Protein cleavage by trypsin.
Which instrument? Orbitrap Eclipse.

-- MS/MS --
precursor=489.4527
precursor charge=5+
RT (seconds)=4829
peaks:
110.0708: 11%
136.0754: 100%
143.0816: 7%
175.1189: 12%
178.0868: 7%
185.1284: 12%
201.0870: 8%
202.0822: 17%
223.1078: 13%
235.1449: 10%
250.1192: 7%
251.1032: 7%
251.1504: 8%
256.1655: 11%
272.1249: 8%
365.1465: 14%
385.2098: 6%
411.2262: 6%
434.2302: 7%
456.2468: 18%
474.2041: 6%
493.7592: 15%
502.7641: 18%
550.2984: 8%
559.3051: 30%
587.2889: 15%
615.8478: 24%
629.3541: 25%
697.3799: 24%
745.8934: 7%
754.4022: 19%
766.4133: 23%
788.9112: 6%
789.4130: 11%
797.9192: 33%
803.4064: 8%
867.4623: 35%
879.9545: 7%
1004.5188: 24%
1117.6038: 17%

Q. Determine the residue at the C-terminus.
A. R, that is, arginine.

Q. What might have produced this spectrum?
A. LAAAEMVYSNYILHTHGFLHR (prob. 99%)

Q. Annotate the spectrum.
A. y1 +R at 175.1189; y5 at 629.3541; y6 +H at 766.4133; y7 +T at 867.4623; y7^2 at 434.2302; y8 +H at 1004.5188; y8^2 at 502.7641; y9 +L at 1117.6038; y9^2 at 559.3051; y10^2 +I at 615.8478; y11^2 +Y at 697.3799; y12^2 +N at 754.4022; y13^2 +S at 797.9192; b2 +LA at 185.1284; b3 +A at 256.1655; b5 +AE at 456.2468; b6 +M at 587.2889; y8-H2O^2 at 493.7592; y9-H2O^2 at 550.2984; y12-NH3^2 at 745.8934; y13-H2O^2 at 788.9112; internal-AA at 143.0816; internal-AE at 201.0870; internal-SN at 202.0822; internal-YS-CO at 223.1078; internal-YS at 251.1032; internal-LH at 251.1504; internal-AAE at 272.1249; internal-YSN at 365.1465; imm(H) at 110.0708; imm(Y) at 136.0754; y13-H2O^2 isotope at 789.4130

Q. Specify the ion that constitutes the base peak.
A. The peak at m/z 136.0754 is the ion imm(Y), which here means the immonium ion of tyrosine.